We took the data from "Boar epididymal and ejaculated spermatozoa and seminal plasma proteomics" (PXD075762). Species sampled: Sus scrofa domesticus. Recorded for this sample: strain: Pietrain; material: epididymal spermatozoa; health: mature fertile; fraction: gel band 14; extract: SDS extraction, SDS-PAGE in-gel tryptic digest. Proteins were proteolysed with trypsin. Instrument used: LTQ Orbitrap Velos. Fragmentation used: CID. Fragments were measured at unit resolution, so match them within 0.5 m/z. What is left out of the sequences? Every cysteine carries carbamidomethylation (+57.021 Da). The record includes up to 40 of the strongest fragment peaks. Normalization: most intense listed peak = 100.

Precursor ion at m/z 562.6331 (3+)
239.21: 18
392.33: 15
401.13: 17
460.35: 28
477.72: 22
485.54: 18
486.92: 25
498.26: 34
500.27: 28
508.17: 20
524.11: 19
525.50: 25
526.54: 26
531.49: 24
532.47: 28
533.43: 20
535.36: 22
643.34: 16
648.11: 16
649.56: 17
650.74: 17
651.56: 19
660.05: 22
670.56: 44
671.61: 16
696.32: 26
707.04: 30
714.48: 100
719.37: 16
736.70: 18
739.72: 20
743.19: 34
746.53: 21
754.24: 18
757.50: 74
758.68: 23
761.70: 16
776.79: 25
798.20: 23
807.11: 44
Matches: {"LAGKLACGGGSRPAGASR": "45%", "another sequence or form": "55%"}
Precursor neutral mass: 1684.877 Da
Ion assignments: y11++ or b11++ 486.92; b7-H2O or y7-H2O 696.32; y7 or b7 714.48